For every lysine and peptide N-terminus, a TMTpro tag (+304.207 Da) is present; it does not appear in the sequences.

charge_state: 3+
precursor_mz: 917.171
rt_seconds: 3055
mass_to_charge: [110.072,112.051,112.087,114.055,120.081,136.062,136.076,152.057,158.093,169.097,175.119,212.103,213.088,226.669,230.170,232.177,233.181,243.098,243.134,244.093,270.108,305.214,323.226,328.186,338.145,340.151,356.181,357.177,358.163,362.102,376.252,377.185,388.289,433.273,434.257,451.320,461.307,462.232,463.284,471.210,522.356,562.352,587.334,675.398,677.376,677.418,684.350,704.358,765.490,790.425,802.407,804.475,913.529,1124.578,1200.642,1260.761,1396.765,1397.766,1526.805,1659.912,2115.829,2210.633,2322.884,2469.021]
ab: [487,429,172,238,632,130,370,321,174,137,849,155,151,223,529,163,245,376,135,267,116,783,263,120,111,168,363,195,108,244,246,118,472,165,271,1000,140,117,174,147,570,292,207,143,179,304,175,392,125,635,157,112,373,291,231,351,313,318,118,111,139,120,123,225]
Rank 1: EAGTKEEPVTADVINPMALR (good, 90%)
Modifications: only the fixed ones
Molecular formula: C107[13C]14H203N27[15N]4O38S
Intensity explained: 23%
Bond coverage: 6 of 19
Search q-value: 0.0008
Source protein: U4/U6.U5 tri-snRNP-associated protein 1 (SART1, O43290)
Precursor neutral mass: 2748.491 Da
Fragment assignments: 112.087 immonium R-NH3; 158.093 y1-NH3; 175.119 y1; 305.214 intact tag; 434.257 b1; 587.334 y5; 677.376 b7²⁺; 684.350 y6-NH3; 913.529 y8; 1200.642 y11; 1396.765 y13; 1397.766 y13 M+1

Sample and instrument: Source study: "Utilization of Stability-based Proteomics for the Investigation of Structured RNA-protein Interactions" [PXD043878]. The sample was prepared from Homo sapiens. The proteins were cleaved with trypsin. These are HCD spectra acquired on Orbitrap Exploris 480.